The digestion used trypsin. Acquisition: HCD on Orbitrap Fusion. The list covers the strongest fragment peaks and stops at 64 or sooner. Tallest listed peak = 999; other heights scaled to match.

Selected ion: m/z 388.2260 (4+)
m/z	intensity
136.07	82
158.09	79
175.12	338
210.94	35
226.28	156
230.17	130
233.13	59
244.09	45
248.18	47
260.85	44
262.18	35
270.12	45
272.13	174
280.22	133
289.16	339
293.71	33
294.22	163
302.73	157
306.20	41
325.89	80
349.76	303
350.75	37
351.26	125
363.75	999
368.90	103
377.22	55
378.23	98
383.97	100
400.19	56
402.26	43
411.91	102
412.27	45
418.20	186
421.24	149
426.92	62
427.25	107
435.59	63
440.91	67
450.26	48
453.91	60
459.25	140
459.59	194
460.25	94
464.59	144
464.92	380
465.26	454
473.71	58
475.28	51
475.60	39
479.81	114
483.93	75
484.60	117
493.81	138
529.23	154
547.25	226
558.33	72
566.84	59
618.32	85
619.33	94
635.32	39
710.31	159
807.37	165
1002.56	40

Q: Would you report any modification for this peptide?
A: Yes, specifically a TMT 6/10/11-plex tag on the N-terminus and a TMT 6/10/11-plex tag on K1.

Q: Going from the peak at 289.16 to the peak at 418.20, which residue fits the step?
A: The gap is 129.04, which matches glutamate (E), residue mass 129.04.

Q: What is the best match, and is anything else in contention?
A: [+229.1629]-K[+229.1629]RPYEENR, 99%

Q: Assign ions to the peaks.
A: 175.12 is y1, 289.16 is y2, 418.20 is y3, 547.25 is y4, 710.31 is y5, 807.37 is y6, 294.22 is b1^2+, 566.84 is b5^2+, 378.23 is b5^3+, 421.24 is b6^3+, 459.25 is b7^3+, 158.09 is y1-NH3, 272.13 is y2-NH3, 400.19 is y3-H2O, 529.23 is y4-H2O, 363.75 is b2-NH3^2+, 493.81 is b4-NH3^2+, 558.33 is b5-NH3^2+, 383.97 is parent-NH3^4+, 244.09 is int(EN), 136.07 is imm Y, 230.17 is tag ion, 459.59 is b7^3+ 13C

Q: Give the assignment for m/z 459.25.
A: The signal at m/z 459.25 is annotated b7^3+: the first 7 residues (KRPYEEN), charge 3+.